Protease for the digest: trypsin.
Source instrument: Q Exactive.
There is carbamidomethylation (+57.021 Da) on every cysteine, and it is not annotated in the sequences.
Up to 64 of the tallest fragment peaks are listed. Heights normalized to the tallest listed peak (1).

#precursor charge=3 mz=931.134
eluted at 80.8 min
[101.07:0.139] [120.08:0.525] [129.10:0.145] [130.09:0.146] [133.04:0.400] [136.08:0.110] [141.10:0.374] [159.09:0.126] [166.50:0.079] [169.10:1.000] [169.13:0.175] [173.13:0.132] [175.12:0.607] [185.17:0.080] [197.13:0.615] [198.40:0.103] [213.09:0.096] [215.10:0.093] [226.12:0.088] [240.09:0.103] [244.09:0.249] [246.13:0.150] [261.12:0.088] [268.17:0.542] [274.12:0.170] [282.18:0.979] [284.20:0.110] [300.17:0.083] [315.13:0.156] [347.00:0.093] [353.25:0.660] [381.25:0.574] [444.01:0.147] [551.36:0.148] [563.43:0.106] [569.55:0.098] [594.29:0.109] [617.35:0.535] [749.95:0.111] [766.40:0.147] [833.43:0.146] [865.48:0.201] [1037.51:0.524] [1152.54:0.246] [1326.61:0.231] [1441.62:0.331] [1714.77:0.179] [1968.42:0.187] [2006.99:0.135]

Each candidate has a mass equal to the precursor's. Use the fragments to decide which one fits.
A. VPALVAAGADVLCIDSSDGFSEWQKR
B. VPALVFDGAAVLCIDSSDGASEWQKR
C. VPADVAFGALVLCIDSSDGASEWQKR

A, peptide VPALVAAGADVLCIDSSDGFSEWQKR.

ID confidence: secure
Fragment annotation:
175.12,y1
617.35,y4
833.43,y6
1037.51,y8
1152.54,y9
1326.61,y11
1441.62,y12
1714.77,y14
197.13,b2
268.17,b3
381.25,b4
551.36,b6
865.48,b10
169.13,a2
353.25,a4
141.10,internal-PA-CO
169.10,internal-PA
244.09,internal-GAD
246.13,internal-LC-CO
274.12,internal-LC
282.18,internal-PAL
284.20,internal-ALV
315.13,internal-AGAD
101.07,imm. Q
120.08,imm. F
133.04,imm. C(cam)
159.09,imm. W